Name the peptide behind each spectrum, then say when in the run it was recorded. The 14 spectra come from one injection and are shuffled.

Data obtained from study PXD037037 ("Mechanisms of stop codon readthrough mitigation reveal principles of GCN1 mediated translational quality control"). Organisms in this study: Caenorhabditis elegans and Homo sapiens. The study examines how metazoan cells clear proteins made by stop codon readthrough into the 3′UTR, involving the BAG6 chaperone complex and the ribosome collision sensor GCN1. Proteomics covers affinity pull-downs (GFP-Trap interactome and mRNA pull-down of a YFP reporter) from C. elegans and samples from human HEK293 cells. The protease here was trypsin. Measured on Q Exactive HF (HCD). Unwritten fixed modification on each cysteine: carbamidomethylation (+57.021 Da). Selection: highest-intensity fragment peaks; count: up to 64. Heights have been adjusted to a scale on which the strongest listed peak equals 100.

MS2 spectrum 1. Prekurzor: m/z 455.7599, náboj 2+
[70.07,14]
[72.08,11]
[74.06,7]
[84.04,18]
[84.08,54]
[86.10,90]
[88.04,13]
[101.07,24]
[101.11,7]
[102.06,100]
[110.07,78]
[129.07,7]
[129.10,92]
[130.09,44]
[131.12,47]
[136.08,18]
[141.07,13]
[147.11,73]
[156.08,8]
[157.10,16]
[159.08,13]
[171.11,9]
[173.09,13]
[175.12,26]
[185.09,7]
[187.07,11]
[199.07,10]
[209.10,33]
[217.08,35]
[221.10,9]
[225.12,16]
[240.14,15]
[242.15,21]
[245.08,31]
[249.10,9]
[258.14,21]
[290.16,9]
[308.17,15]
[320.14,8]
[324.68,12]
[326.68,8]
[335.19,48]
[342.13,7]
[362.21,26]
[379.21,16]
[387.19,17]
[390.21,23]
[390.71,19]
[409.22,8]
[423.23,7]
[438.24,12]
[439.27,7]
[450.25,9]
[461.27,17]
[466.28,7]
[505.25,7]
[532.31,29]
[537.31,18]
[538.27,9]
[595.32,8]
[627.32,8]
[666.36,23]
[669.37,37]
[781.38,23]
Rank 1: LQHAVSQK [confident]
Peak annotations:
y1+	147.11
y3+	362.21
y4+	461.27
y5+	532.31
y6+	669.37
y6++	335.19
b2+	242.15
b3+	379.21
b4+	450.25
y1-H2O+	129.10
y1-NH3+	130.09
y2-NH3+	258.14
y6-NH3++	326.68
y7-H2O++	390.21
y7-NH3++	390.71
b2-NH3+	225.12
internal AV	171.11
internal HA	209.10
internal HAV	308.17
immonium V	72.08
immonium Q-NH3	84.04
immonium K-NH3	84.08
immonium L/I	86.10
immonium Q	101.07
immonium K	101.11
immonium H	110.07
tR = 4.1 min

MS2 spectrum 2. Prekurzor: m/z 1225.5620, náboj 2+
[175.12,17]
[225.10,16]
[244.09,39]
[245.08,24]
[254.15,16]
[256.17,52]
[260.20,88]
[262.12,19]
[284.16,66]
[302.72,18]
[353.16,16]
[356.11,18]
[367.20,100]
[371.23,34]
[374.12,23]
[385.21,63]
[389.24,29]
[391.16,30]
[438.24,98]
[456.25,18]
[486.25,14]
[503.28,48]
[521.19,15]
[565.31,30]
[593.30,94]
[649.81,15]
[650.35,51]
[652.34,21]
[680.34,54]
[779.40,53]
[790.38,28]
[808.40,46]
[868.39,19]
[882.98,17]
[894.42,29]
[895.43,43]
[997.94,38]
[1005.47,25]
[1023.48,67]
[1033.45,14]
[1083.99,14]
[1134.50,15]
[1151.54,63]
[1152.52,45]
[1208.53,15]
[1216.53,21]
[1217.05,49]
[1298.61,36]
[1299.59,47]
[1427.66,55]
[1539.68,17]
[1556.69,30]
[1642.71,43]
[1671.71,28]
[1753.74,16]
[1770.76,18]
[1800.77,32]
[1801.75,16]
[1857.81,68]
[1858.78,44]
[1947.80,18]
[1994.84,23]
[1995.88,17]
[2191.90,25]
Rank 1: [Acetyl]-AGITAHSQSQQFEEDEFNEIK [confident]
Peak annotations:
y2+	260.20
y3+	389.24
y4+	503.28
y5+	650.35
y6+	779.40
y7+	894.42
y9+	1152.52
y10+	1299.59
y13+	1642.71
y14+	1770.76
y15+	1857.81
y16+	1994.84
y16++	997.94
y17++	1033.45
y18++	1083.99
b3+	284.16
b4+	385.21
b5+	456.25
b6+	593.30
b7+	680.34
b8+	808.40
b9+	895.43
b10+	1023.48
b11+	1151.54
b12+	1298.61
b12++	649.81
b13+	1427.66
b14+	1556.69
b15+	1671.71
b16+	1800.77
b17+	1947.80
y3-H2O+	371.23
y4-NH3+	486.25
y14-NH3+	1753.74
b4-H2O+	367.20
b5-H2O+	438.24
b8-H2O+	790.38
b10-H2O+	1005.47
b11-NH3+	1134.50
b14-NH3+	1539.68
a3+	256.17
a6+	565.31
a7+	652.34
parent-NH3++	1217.05
internal HS	225.10
internal NE	244.09
internal ED	245.08
internal FN	262.12
internal HSQ	353.16
internal EFN	391.16
internal FEED	521.19
tR = 114.6 min

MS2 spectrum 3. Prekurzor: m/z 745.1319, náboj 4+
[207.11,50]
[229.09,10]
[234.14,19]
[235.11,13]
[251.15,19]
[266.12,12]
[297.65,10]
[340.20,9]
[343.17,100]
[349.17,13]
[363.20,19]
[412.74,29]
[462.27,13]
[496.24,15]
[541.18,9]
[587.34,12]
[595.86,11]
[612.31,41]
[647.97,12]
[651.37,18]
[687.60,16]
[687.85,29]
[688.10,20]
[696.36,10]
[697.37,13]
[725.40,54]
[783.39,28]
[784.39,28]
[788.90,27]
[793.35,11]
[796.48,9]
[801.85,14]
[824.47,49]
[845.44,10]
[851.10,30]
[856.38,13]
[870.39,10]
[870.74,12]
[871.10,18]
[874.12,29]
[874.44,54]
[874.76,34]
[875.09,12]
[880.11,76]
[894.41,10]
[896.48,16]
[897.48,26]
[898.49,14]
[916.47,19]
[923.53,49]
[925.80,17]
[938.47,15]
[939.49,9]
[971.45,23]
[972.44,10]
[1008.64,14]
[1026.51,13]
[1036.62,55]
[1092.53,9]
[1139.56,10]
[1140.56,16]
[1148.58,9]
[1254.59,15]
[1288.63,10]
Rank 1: RADPTALVVLHQCDLGEYLRNESHLA [confident]
Peak annotations:
y3+	340.20
y11+	1288.63
y16++	971.45
y16+++	647.97
b3+	343.17
b6+	612.31
b7+	725.40
b7++	363.20
b8+	824.47
b8++	412.74
b9+	923.53
b9++	462.27
b10+	1036.62
b11++	587.34
b12++	651.37
b14++	788.90
b15++	845.44
b17++	938.47
b22+++	851.10
b23+++	880.11
b24+++	925.80
y15-NH3++	894.41
b6-H2O++	297.65
internal LH	251.15
internal HQ	266.12
internal HQCD	541.18
tR = 140.0 min

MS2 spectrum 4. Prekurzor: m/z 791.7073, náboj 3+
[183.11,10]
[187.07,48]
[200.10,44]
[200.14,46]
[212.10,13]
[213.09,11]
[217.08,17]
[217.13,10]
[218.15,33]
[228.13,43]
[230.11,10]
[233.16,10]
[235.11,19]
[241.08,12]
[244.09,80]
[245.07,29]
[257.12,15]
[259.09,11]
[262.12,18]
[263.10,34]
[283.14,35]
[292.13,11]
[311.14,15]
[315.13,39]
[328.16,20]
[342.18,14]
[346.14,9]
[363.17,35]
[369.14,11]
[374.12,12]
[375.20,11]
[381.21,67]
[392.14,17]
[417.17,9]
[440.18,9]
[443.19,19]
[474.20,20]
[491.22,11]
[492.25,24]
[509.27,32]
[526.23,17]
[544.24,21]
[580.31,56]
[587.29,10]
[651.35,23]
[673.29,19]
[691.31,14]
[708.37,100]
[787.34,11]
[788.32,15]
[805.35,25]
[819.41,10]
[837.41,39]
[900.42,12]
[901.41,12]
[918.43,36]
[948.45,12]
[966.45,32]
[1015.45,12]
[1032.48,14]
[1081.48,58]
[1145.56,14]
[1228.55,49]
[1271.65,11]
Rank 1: DAGAQTFNINIFDEEGAAQYAK [confident]
Peak annotations:
y2+	218.15
y3+	381.21
y4+	509.27
y5+	580.31
y6+	651.35
y7+	708.37
y8+	837.41
y9+	966.45
y10+	1081.48
y11+	1228.55
b2+	187.07
b3+	244.09
b4+	315.13
b5+	443.19
b6+	544.24
b7+	691.31
b8+	805.35
b9+	918.43
b10+	1032.48
b11+	1145.56
y2-H2O+	200.14
y4-NH3+	492.25
y9-H2O+	948.45
b6-H2O+	526.23
b7-H2O+	673.29
b8-H2O+	787.34
b8-NH3+	788.32
b9-H2O+	900.42
b9-NH3+	901.41
b10-NH3+	1015.45
internal AQ	200.10
internal QT-H2O	212.10
internal NI	228.13
internal QT	230.11
internal YA	235.11
internal EE-H2O	241.08
internal GAQ	257.12
internal EE	259.09
internal FN	262.12
internal FD	263.10
internal QY	292.13
internal AGAQ	328.16
internal NIN	342.18
internal TFN	363.17
internal DEE	374.12
internal FNI	375.20
internal FDE	392.14
tR = 141.6 min

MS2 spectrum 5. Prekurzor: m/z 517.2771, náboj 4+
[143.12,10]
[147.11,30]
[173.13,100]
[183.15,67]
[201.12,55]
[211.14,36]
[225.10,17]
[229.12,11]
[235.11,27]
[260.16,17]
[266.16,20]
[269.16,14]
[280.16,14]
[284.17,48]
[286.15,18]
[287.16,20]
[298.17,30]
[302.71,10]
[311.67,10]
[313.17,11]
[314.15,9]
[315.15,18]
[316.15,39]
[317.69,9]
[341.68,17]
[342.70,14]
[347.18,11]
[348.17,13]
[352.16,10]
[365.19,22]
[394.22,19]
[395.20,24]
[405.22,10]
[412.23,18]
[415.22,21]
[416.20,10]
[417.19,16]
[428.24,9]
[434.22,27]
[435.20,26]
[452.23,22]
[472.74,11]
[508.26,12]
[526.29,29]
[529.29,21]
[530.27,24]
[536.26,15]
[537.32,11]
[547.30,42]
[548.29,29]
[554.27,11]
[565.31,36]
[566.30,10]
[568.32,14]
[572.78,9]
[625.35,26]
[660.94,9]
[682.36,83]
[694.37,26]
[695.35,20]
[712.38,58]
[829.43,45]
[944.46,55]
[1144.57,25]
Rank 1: QVHSLFPLSLDFGGGVQHK [confident]
Peak annotations:
y1+	147.11
y2+	284.17
y3+	412.23
y5+	568.32
y6+	625.35
y6++	313.17
y7+	682.36
y7++	341.68
y8+	829.43
y8++	415.22
y9+	944.46
y9++	472.74
y11+	1144.57
b3+	365.19
b4+	452.23
b5+	565.31
b6+	712.38
b7++	405.22
y2-H2O+	266.16
y3-H2O+	394.22
y3-NH3+	395.20
b3-H2O+	347.18
b3-NH3+	348.17
b4-H2O+	434.22
b4-NH3+	435.20
b5-H2O+	547.30
b6-H2O+	694.37
b6-NH3+	695.35
a5+	537.32
internal SL-CO	173.13
internal PL-CO	183.15
internal SL	201.12
internal PL	211.14
internal HS	225.10
internal LD	229.12
internal PLS-H2O	280.16
internal PLS	298.17
internal SLD	316.15
internal PLSLD	526.29
tR = 140.4 min

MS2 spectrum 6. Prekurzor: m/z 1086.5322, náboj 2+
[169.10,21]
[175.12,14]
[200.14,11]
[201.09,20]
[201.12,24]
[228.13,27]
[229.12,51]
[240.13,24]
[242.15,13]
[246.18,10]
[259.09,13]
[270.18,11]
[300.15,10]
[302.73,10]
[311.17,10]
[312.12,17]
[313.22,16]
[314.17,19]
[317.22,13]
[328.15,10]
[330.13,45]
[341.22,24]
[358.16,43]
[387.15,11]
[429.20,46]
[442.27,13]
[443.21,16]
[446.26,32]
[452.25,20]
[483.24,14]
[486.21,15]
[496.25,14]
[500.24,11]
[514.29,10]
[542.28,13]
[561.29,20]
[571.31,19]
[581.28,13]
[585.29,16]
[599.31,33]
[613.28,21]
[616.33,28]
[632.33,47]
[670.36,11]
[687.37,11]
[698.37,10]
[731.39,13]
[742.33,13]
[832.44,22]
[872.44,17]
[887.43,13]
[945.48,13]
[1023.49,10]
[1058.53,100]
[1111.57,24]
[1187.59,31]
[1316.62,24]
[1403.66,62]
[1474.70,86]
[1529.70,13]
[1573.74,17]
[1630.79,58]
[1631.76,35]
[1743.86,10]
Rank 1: VEEALGVASEEPETVADEAVK [confident]
Peak annotations:
y2+	246.18
y3+	317.22
y4+	446.26
y5+	561.29
y6+	632.33
y7+	731.39
y8+	832.44
y10+	1058.53
y11+	1187.59
y12+	1316.62
y13+	1403.66
y14+	1474.70
y15+	1573.74
y16+	1630.79
y17+	1743.86
y17++	872.44
b2+	229.12
b3+	358.16
b4+	429.20
b5+	542.28
b6+	599.31
b7+	698.37
y11-H2O++	585.29
b6-H2O+	581.28
a2+	201.12
a5+	514.29
a6+	571.31
internal EA	201.09
internal GVA	228.13
internal ALG	242.15
internal EE	259.09
internal LGV	270.18
internal EAV	300.15
internal EEA-H2O	312.12
internal EAL	314.17
internal PET	328.15
internal EEA	330.13
internal ALGV	341.22
internal EEAL	443.21
tR = 112.1 min

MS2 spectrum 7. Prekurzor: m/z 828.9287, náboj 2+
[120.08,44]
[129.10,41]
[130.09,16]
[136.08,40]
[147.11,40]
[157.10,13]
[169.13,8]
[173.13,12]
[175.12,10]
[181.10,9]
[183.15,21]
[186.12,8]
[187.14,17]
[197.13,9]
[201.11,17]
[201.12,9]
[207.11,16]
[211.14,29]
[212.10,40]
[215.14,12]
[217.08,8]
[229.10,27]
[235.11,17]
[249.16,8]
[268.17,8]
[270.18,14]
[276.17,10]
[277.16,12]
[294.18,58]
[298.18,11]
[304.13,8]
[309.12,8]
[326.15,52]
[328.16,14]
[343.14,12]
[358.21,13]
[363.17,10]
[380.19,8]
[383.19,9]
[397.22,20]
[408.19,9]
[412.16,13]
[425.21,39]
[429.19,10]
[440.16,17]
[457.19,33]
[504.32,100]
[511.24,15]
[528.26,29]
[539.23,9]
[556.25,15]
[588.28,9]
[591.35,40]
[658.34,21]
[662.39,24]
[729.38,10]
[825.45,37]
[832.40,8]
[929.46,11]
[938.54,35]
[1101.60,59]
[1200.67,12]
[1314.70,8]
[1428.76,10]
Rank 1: MPNNVYLYASPLFK [confident]
Peak annotations:
y1+	147.11
y2+	294.18
y4+	504.32
y5+	591.35
y6+	662.39
y7+	825.45
y8+	938.54
y9+	1101.60
y10+	1200.67
y11+	1314.70
y12+	1428.76
b3+	343.14
b4+	457.19
b5+	556.25
b7+	832.40
y1-H2O+	129.10
y1-NH3+	130.09
y2-H2O+	276.17
y2-NH3+	277.16
b4-NH3+	440.16
b5-NH3+	539.23
a2+	201.11
a4+	429.19
a5+	528.26
internal PL-CO	183.15
internal YA-CO	207.11
internal PL	211.14
internal PN	212.10
internal NN	229.10
internal YA	235.11
internal PNN	326.15
internal NNV	328.16
internal PLF	358.21
internal PNNV	425.21
internal PNNVY	588.28
immonium F	120.08
immonium Y	136.08
Probably mixed in: GVLADGTQIVEGVTDVAEAPVADEK, 3+, precursor 828.42. Ions: b2+ 157.10, b3+ 270.18, y6+ 658.34, y7+ 729.38, y9+ 929.46
tR = 141.6 min

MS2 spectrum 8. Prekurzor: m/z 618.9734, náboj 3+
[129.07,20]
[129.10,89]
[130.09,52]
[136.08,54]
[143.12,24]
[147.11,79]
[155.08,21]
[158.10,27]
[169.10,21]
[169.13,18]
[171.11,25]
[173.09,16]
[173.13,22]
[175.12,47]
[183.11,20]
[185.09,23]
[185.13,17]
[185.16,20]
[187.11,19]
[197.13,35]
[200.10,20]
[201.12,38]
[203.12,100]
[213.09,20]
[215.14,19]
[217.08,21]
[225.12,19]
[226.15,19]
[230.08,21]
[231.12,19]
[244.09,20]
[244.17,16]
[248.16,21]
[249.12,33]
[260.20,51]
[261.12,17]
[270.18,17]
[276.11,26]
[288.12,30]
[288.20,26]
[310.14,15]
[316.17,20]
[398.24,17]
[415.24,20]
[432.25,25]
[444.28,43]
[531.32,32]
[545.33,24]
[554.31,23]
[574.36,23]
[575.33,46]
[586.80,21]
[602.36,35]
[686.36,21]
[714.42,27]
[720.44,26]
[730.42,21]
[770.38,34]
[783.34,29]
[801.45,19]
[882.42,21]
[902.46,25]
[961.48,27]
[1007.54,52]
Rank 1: GNDVHIM[Oxidation]VAGDGAAVGDLK [confident]
Peak annotations:
y1+	147.11
y2+	260.20
y4+	432.25
y5+	531.32
y6+	602.36
y8+	730.42
y10+	902.46
b7+	783.34
b8+	882.42
y1-H2O+	129.10
y1-NH3+	130.09
b6-NH3++	310.14
internal GAA	200.10
internal GDG	230.08
internal AGD	244.09
tR = 87.6 min

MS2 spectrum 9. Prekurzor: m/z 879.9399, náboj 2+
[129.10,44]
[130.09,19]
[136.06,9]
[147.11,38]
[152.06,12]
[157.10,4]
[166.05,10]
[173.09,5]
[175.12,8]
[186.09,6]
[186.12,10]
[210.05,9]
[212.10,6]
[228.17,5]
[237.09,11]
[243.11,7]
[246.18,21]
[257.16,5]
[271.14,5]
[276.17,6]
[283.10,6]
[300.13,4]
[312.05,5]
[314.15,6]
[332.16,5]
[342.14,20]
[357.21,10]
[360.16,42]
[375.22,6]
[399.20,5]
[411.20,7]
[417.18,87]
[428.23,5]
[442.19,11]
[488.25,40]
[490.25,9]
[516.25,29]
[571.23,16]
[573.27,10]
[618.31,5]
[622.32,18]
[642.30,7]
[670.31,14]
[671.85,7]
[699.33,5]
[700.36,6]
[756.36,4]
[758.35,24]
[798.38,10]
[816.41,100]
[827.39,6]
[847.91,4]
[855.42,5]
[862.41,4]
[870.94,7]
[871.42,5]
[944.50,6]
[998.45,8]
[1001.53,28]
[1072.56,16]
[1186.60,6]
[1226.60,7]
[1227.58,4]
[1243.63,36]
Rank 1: [Gln->pyro-Glu]-QTFGVGNAGKPTQDEVK [confident]
Peak annotations:
y1+	147.11
y2+	246.18
y3+	375.22
y4+	490.25
y5+	618.31
y7+	816.41
y8+	944.50
y9+	1001.53
y10+	1072.56
y11+	1186.60
y12+	1243.63
y12++	622.32
y13++	671.85
y14++	700.36
b3+	360.16
b4+	417.18
b5+	516.25
b6+	573.27
b8+	758.35
y1-H2O+	129.10
y1-NH3+	130.09
y2-H2O+	228.17
y3-H2O+	357.21
y12-NH3+	1226.60
b3-H2O+	342.14
a3+	332.16
a5+	488.25
parent-H2O++	870.94
parent-NH3++	871.42
internal GV	157.10
internal NA	186.09
internal GK	186.12
internal GNA	243.11
internal AGK	257.16
internal VGN	271.14
internal GNAG	300.13
internal PTQD	442.19
internal PTQDE	571.23
internal PTQDEV	670.31
tR = 73.3 min

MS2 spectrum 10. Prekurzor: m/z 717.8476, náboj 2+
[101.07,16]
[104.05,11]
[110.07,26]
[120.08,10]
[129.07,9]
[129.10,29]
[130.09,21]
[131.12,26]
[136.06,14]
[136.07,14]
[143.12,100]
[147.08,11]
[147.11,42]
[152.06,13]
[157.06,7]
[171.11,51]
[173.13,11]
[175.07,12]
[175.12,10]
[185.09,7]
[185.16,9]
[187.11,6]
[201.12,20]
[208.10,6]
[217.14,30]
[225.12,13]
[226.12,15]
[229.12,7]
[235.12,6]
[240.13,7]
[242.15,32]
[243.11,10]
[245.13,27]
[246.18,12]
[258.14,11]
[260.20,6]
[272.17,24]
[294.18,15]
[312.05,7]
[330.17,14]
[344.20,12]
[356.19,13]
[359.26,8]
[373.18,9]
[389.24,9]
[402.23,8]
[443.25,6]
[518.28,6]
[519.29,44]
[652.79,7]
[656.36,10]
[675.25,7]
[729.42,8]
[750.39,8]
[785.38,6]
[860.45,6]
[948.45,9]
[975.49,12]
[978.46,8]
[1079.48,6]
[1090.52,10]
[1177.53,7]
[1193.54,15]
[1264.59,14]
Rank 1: AVSSDDMNQQLVK [confident]
Peak annotations:
y1+	147.11
y2+	246.18
y3+	359.26
y6+	729.42
y7+	860.45
y8+	975.49
y9+	1090.52
y11+	1264.59
b2+	171.11
b3+	258.14
y1-H2O+	129.10
y1-NH3+	130.09
b3-H2O+	240.13
a2+	143.12
immonium Q	101.07
immonium M	104.05
tR = 58.2 min

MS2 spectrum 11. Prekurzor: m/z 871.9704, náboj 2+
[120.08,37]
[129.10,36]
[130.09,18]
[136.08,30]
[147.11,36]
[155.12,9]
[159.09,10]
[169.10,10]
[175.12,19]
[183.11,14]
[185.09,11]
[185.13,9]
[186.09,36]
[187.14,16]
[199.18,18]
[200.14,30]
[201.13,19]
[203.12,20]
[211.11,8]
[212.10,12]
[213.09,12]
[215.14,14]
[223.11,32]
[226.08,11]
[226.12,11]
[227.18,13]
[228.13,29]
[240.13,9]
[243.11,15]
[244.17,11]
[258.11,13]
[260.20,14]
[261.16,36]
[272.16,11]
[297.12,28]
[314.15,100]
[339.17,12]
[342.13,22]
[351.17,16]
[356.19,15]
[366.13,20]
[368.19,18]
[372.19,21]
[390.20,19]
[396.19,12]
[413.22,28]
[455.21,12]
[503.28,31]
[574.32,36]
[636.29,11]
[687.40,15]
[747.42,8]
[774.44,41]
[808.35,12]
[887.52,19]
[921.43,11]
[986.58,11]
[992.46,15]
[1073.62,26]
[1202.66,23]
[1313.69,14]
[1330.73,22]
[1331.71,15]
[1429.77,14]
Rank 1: ANQVQESVISLALENK [confident]
Peak annotations:
y1+	147.11
y2+	261.16
y3+	390.20
y4+	503.28
y5+	574.32
y6+	687.40
y7+	774.44
y8+	887.52
y9+	986.58
y10+	1073.62
y11+	1202.66
y12+	1330.73
y13+	1429.77
b2+	186.09
b3+	314.15
b4+	413.22
y1-H2O+	129.10
y1-NH3+	130.09
y3-H2O+	372.19
y12-NH3+	1313.69
b3-NH3+	297.12
b4-NH3+	396.19
internal IS-H2O	183.11
internal LA	185.13
internal QV-CO	200.14
internal IS	201.13
internal QV	228.13
internal NQ	243.11
internal QE	258.11
internal SLA	272.16
internal QVQ	356.19
tR = 132.4 min

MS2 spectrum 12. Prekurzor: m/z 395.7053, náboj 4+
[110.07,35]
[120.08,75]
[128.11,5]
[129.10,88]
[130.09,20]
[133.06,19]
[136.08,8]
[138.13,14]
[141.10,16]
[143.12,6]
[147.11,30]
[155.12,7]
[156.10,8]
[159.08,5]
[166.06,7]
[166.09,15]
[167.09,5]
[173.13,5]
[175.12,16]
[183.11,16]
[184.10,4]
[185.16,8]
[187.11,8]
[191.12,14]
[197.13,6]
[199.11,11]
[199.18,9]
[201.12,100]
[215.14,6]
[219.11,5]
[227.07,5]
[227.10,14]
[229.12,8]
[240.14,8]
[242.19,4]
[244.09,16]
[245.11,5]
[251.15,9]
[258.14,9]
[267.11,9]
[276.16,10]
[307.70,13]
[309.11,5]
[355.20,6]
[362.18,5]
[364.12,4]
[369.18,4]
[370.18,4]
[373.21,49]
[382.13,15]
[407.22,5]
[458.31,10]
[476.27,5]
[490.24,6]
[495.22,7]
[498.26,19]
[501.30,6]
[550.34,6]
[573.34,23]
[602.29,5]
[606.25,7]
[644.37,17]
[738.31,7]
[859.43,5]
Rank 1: DLDQIHEDLKPEK [confident]
Peak annotations:
y1+	147.11
y2+	276.16
y3+	373.21
y3++	187.11
y4+	501.30
y5++	307.70
y8++	498.26
b2+	229.12
y1-H2O+	129.10
y1-NH3+	130.09
y2-H2O+	258.14
y3-H2O+	355.20
a2+	201.12
internal HED-H2O	364.12
internal HED	382.13
internal IHED	495.22
immonium H	110.07
tR = 62.2 min

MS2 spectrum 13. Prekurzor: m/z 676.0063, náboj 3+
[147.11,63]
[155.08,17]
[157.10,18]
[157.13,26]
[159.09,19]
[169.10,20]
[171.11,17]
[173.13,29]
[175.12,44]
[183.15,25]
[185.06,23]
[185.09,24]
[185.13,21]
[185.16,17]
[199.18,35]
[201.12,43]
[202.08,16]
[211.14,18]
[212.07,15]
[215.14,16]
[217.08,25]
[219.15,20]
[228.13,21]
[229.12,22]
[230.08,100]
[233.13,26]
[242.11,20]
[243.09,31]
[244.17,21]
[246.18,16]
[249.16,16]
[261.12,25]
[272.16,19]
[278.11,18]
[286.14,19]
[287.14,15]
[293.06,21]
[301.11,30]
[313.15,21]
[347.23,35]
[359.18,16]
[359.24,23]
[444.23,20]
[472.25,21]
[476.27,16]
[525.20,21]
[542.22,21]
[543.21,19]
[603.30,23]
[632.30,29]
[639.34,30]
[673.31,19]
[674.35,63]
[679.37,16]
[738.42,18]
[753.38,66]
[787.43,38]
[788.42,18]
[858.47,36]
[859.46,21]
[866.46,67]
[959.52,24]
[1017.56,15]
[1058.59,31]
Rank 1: DNATSAIATDSLINYETVK [confident]
Peak annotations:
y1+	147.11
y2+	246.18
y3+	347.23
y4+	476.27
y5+	639.34
y6+	753.38
y7+	866.46
b2+	230.08
b3+	301.11
b2-H2O+	212.07
b6-H2O+	542.22
b6-NH3+	543.21
a2+	202.08
internal SAI	272.16
tR = 127.7 min

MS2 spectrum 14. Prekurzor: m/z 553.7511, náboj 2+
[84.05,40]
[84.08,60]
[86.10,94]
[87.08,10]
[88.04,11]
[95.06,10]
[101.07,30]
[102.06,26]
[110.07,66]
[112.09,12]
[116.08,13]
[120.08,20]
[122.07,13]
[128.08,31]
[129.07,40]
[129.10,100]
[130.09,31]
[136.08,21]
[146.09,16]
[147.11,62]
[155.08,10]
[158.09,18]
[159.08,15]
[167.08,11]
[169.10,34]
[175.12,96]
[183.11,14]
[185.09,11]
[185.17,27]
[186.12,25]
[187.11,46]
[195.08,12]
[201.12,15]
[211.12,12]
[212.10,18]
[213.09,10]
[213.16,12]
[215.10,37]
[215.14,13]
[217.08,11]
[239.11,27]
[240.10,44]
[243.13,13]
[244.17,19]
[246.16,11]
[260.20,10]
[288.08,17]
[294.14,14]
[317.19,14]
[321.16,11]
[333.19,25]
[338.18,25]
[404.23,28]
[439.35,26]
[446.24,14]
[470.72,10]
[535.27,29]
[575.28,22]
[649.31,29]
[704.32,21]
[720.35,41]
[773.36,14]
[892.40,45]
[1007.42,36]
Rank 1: VDGDANMASAR [confident]
Peak annotations:
y1+	175.12
y2+	246.16
y3+	333.19
y4+	404.23
y5+	535.27
y6+	649.31
y7+	720.35
y9+	892.40
y10+	1007.42
b2+	215.10
y1-NH3+	158.09
a2+	187.11
internal DGD	288.08
immonium D	88.04
immonium R-NH3	112.09
tR = 24.2 min